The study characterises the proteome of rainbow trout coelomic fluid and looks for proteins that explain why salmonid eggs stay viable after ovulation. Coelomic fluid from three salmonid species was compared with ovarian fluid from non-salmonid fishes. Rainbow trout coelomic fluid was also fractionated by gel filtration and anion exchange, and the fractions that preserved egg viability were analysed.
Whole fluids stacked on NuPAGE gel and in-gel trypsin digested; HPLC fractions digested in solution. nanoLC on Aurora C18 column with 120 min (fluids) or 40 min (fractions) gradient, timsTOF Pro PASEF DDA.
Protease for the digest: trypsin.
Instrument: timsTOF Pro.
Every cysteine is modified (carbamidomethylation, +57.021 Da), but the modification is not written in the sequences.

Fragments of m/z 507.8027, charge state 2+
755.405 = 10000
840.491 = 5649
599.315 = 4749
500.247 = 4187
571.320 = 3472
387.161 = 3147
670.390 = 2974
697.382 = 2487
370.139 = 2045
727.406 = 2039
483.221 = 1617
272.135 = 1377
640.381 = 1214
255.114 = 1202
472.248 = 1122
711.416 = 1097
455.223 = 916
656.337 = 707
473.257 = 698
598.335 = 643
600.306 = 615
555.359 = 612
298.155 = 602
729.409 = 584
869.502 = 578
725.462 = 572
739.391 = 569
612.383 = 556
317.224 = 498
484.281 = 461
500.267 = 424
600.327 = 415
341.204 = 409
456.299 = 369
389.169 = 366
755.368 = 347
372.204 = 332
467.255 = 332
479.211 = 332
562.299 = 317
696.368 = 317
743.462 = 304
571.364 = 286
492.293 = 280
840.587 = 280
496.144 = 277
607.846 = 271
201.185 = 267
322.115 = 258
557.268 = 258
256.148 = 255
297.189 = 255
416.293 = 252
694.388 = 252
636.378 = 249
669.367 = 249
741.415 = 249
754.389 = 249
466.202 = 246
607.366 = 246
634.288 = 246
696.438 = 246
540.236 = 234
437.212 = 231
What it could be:
#1 DRDIVVGIK (0.99)
Mods: none
Elemental formula: C44H79N13O14
Share of listed intensity explained: 53%
Cleavages seen: 6 of 8
Source protein: Fructose-bisphosphate aldolase (aldocb, A0A8C9YZX1)
Protein positions: 133-141
Observed mass: 1013.591 Da
Order not fixed by the main ion series: D1-R2, I8-K9
Identified fragments: y3+ 317.224, y4+ 416.293, y7+ 743.462, b2+ 272.135, b3+ 387.161, b4+ 500.247, b5+ 599.315, b7+ 755.405, y7-H2O+ 725.462, b2-NH3+ 255.114, b3-NH3+ 370.139, b4-NH3+ 483.221, a5+ 571.320, a7+ 727.406